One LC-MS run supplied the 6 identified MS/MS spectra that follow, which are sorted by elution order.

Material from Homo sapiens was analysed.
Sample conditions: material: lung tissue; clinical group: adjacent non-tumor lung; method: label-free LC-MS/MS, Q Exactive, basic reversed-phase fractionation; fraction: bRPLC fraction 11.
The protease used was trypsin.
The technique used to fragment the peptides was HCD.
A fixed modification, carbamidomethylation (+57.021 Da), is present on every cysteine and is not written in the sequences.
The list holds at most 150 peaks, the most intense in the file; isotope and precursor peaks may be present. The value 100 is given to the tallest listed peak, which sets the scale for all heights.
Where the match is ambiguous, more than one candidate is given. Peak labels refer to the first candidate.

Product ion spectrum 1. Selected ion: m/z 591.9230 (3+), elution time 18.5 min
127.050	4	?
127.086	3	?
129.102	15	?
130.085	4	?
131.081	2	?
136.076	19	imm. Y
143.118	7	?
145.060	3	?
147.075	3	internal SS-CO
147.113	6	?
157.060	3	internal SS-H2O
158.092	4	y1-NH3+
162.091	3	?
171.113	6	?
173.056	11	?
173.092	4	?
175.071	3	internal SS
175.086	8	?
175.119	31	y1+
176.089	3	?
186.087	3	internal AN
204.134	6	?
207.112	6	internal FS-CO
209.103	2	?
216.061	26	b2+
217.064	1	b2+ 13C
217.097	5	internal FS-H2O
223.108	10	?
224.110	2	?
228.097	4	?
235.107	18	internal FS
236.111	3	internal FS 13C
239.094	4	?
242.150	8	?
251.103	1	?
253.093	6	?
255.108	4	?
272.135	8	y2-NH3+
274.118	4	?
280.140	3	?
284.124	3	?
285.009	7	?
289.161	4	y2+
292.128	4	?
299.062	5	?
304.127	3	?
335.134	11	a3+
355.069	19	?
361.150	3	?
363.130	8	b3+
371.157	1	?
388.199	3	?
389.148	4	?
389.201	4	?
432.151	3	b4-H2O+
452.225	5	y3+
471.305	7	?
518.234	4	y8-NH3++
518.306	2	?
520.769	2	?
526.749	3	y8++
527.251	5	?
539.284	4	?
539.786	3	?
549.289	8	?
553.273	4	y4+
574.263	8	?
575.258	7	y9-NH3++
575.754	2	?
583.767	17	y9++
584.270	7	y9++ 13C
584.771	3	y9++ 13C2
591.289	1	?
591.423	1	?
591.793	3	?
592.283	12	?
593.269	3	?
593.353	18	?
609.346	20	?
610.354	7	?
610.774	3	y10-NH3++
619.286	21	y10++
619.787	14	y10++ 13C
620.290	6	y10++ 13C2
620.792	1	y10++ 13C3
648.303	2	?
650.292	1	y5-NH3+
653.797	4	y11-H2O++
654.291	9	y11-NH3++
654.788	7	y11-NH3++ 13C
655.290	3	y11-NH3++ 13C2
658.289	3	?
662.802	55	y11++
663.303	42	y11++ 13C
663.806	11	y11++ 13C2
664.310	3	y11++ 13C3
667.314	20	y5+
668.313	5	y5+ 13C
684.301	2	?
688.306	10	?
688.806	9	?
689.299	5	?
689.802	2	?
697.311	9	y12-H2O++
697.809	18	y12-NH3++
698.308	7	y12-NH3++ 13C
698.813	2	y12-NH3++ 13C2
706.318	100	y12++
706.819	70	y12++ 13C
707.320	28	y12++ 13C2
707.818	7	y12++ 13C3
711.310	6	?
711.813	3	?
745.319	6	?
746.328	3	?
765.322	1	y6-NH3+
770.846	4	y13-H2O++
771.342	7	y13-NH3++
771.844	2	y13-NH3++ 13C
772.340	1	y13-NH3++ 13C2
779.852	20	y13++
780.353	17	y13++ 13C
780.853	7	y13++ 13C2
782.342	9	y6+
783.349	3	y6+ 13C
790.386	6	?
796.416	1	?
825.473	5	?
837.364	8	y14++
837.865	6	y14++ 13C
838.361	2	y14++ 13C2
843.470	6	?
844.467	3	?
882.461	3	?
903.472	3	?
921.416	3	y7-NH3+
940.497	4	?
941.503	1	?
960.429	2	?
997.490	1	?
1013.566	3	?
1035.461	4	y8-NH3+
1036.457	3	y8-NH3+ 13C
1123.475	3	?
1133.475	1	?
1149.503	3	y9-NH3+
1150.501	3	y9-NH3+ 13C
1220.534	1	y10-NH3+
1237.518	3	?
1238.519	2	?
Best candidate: (carb)-GDFSSANNRDNTYNR [99%]

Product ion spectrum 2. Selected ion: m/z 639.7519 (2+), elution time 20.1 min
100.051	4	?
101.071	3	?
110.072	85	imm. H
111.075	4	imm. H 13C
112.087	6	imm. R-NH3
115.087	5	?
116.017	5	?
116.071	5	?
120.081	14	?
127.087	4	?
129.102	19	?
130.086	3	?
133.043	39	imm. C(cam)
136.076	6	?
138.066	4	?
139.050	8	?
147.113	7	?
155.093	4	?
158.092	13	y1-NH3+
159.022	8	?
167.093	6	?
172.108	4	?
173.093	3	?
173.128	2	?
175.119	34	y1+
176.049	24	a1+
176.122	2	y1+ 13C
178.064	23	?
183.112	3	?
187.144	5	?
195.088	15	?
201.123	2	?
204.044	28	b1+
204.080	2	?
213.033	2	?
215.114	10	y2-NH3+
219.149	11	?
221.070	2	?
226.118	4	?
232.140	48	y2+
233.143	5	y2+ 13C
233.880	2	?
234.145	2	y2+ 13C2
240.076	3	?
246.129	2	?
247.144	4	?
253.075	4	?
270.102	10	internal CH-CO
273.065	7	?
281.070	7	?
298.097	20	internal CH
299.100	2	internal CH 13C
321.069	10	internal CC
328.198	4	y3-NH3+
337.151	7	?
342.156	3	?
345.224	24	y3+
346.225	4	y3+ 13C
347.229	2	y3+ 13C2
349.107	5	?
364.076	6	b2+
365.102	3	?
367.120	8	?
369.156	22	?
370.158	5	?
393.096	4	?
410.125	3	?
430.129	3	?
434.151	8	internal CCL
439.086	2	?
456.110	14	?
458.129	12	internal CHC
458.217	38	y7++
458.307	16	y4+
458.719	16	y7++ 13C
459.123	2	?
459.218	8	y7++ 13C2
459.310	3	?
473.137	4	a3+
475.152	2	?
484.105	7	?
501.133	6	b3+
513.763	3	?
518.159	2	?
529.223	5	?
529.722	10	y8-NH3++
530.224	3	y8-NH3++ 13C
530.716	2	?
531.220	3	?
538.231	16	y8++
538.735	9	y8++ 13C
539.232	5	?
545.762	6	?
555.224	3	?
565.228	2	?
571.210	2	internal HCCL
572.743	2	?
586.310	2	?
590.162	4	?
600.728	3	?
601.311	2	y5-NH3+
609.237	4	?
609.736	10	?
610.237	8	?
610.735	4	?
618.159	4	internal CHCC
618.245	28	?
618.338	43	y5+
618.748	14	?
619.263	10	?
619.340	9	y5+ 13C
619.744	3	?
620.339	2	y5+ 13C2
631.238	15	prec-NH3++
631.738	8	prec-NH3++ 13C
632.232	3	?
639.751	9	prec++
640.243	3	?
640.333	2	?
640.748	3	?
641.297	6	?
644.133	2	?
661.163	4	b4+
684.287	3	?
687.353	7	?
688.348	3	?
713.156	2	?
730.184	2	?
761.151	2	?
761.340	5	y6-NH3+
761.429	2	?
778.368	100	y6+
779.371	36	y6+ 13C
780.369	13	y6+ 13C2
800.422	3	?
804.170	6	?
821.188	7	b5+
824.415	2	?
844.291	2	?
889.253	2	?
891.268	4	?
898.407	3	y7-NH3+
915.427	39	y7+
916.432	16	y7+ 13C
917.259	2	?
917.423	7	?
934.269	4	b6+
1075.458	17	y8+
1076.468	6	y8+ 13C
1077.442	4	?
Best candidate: (carb)-CCHCCLLGR [99%]

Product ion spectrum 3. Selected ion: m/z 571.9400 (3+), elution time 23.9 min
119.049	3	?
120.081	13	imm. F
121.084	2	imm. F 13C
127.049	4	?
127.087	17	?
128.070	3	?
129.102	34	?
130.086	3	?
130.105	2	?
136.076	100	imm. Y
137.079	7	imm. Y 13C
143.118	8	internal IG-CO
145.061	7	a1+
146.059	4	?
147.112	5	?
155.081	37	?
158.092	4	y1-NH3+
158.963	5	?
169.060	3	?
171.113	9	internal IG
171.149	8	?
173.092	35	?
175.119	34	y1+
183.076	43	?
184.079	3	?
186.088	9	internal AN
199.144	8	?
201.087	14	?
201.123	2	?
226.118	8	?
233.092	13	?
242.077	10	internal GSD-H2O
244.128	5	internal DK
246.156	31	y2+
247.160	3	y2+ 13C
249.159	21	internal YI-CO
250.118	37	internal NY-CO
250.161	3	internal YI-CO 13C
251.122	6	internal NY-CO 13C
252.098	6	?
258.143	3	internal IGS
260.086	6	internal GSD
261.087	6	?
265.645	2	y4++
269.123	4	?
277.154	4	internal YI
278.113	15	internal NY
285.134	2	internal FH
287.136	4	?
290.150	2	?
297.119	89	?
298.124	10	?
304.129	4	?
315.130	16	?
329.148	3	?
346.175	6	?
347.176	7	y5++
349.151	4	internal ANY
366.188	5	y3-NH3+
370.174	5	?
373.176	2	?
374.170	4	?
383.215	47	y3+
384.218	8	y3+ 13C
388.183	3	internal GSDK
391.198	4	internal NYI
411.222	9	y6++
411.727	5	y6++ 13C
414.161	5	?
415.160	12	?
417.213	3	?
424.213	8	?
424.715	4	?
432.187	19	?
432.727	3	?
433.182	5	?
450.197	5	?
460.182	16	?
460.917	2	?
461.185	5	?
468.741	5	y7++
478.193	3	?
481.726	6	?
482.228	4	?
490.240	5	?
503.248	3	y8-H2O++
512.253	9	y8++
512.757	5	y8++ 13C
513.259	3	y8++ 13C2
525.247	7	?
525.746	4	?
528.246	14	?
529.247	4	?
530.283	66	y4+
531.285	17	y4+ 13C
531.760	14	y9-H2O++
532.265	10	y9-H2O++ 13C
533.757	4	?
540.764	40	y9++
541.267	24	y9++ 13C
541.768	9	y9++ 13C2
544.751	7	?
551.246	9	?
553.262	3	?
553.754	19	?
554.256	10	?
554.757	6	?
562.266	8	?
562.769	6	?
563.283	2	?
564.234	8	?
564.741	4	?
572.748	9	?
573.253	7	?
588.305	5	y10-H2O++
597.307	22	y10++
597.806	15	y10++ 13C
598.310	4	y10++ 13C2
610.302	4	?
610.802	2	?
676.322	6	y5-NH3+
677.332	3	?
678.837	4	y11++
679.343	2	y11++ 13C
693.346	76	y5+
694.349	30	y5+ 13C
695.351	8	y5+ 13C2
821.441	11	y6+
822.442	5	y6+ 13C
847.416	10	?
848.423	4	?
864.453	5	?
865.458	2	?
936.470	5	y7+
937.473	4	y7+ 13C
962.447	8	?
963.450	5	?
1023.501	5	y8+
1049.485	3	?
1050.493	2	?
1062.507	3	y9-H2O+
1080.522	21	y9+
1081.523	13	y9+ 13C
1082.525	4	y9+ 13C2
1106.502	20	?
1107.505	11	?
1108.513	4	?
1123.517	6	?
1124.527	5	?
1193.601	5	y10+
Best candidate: (carb)-EANYIGSDKYFHAR [98%]

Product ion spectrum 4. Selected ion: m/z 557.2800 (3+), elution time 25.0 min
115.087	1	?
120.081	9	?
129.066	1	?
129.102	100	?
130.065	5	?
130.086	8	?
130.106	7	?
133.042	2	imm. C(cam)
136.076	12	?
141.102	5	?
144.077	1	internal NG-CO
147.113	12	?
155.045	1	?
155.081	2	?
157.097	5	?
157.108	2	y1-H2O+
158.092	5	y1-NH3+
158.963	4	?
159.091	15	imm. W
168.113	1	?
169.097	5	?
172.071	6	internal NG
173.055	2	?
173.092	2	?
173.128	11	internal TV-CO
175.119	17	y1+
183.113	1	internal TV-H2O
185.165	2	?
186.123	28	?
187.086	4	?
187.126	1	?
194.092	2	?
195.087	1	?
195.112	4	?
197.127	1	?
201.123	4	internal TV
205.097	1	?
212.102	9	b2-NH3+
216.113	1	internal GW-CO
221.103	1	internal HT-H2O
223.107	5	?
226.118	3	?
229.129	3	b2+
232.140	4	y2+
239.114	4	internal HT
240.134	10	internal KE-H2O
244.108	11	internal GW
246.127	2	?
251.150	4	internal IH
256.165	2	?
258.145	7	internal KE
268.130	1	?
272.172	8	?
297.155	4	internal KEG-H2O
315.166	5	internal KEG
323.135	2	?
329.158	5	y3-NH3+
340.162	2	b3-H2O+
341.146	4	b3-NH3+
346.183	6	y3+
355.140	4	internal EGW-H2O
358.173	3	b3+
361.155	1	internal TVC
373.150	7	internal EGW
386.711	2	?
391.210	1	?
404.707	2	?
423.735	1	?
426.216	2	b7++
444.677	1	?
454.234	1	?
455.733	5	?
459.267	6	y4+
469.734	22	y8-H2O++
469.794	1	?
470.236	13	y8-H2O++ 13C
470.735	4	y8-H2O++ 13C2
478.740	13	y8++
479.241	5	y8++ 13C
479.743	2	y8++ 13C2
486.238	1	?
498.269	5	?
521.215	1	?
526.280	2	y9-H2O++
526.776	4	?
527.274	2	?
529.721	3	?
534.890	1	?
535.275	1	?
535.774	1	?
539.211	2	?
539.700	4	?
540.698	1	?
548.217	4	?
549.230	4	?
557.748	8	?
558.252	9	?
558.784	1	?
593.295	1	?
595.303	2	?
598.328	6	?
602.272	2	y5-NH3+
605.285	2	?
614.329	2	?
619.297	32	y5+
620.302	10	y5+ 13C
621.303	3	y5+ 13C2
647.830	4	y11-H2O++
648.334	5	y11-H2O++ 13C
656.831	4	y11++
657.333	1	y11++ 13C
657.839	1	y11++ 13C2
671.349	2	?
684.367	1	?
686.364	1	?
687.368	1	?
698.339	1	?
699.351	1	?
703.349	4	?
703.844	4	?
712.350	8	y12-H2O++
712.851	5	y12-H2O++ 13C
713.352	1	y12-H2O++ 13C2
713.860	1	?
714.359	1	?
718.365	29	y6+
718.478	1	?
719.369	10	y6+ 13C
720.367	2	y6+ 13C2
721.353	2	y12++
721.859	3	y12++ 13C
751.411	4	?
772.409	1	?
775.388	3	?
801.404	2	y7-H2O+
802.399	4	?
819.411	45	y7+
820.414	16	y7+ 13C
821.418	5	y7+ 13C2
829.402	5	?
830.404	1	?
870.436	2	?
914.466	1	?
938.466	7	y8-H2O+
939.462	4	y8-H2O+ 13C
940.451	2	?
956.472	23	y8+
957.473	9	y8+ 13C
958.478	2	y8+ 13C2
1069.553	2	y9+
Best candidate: (carb)-GKEGWIHTVCINGR [99%]

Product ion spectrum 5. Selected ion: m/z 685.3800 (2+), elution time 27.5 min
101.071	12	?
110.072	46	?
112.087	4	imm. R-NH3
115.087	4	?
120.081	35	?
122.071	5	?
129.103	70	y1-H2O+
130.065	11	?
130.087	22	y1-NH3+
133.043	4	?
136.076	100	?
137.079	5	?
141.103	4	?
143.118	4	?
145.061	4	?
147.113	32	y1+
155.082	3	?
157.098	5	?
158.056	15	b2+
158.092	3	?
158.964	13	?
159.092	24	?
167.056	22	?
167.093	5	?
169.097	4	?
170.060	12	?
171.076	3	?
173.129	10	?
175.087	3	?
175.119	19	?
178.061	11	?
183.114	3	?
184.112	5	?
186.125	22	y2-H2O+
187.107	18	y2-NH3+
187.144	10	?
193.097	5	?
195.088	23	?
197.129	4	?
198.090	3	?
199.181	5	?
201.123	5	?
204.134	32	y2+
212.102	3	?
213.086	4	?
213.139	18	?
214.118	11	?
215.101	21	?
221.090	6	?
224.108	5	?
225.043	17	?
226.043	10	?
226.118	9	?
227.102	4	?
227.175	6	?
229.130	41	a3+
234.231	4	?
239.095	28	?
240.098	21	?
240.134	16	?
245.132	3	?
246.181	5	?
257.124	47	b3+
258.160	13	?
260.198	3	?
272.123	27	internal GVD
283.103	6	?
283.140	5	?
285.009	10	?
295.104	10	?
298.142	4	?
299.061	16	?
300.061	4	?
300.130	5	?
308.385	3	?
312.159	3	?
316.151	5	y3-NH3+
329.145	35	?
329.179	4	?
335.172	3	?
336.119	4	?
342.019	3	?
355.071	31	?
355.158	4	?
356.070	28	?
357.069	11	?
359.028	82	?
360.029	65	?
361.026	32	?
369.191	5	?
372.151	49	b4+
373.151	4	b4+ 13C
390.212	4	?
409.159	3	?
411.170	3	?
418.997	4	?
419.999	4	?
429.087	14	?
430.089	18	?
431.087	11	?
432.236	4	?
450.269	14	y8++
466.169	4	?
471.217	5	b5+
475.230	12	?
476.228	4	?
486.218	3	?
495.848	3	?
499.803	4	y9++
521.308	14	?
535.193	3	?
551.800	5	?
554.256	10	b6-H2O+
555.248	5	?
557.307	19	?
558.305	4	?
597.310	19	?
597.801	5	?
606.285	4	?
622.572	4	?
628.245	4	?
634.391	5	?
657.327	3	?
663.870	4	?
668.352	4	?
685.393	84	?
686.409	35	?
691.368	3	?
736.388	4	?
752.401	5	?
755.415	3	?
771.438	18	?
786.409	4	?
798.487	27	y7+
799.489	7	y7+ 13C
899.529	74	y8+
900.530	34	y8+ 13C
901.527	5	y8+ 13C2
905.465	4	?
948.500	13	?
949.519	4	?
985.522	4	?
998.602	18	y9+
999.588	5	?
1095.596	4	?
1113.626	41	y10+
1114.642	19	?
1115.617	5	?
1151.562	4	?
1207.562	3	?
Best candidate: (carb)-GGVDVTLPRVEGK [90%]

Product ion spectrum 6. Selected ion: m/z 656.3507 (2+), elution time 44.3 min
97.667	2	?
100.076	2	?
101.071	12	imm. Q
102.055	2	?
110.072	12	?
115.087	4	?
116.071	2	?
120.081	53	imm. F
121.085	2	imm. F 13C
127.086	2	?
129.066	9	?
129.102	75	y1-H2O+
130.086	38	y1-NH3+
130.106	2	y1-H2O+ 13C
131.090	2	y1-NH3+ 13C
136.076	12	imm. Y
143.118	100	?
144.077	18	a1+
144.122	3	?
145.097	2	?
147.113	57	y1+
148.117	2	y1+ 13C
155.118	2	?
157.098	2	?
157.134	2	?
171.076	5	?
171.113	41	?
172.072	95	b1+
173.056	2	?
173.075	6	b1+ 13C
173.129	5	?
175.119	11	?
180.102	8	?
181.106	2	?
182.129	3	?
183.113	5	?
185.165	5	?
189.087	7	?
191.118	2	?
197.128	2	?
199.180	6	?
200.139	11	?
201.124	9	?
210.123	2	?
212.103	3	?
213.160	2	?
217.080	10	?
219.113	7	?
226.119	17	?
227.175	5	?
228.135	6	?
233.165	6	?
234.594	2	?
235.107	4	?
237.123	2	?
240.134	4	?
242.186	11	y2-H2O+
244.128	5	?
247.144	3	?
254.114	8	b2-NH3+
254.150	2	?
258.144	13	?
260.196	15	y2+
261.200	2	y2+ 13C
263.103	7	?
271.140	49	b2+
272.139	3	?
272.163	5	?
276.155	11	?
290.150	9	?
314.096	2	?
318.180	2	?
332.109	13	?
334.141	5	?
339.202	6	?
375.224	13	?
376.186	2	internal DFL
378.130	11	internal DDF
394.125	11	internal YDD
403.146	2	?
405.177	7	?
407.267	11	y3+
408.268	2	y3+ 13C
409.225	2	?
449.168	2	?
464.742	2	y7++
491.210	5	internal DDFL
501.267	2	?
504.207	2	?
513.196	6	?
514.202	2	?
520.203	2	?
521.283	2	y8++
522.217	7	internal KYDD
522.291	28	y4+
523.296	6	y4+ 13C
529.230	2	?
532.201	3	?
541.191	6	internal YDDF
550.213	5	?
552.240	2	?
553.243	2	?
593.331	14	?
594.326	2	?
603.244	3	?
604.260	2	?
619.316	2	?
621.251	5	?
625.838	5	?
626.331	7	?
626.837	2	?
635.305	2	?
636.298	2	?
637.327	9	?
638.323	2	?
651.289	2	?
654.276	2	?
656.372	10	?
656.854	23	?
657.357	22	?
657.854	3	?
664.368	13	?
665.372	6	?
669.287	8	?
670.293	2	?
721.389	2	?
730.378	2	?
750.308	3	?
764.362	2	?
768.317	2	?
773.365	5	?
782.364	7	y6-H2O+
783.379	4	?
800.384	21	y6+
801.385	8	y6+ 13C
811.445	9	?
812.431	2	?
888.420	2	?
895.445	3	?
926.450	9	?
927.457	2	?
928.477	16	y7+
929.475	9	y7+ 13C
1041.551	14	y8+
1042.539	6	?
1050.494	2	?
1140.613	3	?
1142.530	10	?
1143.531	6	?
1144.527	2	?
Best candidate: (carb)-QVLKYDDFLK [99%]